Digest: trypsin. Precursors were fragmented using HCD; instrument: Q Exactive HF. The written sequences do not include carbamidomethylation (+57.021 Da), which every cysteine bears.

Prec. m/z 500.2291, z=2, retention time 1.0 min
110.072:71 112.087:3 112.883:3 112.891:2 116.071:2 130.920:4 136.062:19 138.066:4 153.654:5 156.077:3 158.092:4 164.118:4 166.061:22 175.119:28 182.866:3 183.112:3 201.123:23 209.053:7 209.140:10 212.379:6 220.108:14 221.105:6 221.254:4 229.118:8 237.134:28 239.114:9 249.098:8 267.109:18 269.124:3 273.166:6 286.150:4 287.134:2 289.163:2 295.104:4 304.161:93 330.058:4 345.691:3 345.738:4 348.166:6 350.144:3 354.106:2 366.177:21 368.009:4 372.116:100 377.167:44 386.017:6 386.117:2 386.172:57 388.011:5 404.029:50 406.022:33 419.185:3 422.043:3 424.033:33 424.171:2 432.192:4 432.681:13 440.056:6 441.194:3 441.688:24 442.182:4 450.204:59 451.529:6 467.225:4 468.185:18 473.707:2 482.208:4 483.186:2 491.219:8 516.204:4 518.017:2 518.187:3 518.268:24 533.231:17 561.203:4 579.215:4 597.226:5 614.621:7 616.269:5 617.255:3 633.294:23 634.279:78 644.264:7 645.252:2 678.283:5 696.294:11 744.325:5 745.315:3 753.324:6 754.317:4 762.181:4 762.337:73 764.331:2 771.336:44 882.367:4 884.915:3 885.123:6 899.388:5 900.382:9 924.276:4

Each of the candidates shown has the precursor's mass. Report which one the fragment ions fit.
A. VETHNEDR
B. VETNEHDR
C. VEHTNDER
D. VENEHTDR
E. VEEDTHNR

Candidate C, VEHTNDER. Number of matched b and y ions: 8 for A, 5 for B, 12 for C, 5 for D and 6 for E.

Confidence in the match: 99%
Assignments:
110.072  imm(H)
112.087  imm(R-NH3)
158.092  y1-NH3
175.119  y1
201.123  a2
221.105  HT-H2O internal
229.118  b2
239.114  HT internal
249.098  EH-H2O internal
267.109  EH internal
286.150  y2-H2O
287.134  y2-NH3
304.161  y2
348.166  b3-H2O
366.177  b3
377.167  y6-H2O++
386.172  y6++
419.185  y3
441.688  y7-H2O++
442.182  y7-NH3++
467.225  b4
468.185  HTND internal
491.219  precursor-H2O++
516.204  y4-NH3
533.231  y4
616.269  y5-H2O
617.255  y5-NH3
634.279  y5
678.283  b6-H2O
696.294  b6
753.324  y6-H2O
754.317  y6-NH3
771.336  y6
882.367  y7-H2O
900.382  y7